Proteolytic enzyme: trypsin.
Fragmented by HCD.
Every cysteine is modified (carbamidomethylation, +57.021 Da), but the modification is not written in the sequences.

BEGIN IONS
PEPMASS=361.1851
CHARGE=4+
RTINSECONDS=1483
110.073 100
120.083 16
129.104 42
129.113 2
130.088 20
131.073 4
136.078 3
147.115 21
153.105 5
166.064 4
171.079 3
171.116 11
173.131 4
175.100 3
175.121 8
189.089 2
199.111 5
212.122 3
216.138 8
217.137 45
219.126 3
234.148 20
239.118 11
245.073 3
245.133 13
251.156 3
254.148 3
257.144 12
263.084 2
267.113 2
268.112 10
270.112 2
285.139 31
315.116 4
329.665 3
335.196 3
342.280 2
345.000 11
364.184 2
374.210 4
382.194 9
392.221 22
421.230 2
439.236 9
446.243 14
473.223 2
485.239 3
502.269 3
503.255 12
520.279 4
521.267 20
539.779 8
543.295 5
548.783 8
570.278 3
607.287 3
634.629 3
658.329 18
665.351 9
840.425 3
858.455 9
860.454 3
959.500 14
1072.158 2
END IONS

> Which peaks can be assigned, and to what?
147.12 y1, 234.15 y2, 335.20 y3, 392.22 y4, 521.27 y5, 658.33 y6, 329.67 y6 2+, 858.46 y8, 959.50 y9, 548.78 y10 2+, 199.11 b2, 129.10 y1-H2O, 130.09 y1-NH3, 216.14 y2-H2O, 374.21 y4-H2O, 503.26 y5-H2O, 840.43 y8-H2O, 539.78 y10-H2O 2+, 171.12 a2, 171.08 TS-H2O internal, 189.09 TS internal, 217.14 PF-CO internal, 239.12 HT internal, 245.13 PF internal, 251.16 LH internal, 257.14 FH-CO internal, 267.11 HQ[+0.9840] internal, 285.14 FH internal, 382.19 PFH internal, 439.24 HTSL internal, 473.22 FHTS internal, 570.28 PFHTS internal, 110.07 imm. H, 120.08 imm. F

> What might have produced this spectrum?
TPFHTSLHQ[+0.9840]GTSK
Certainty: high, 99%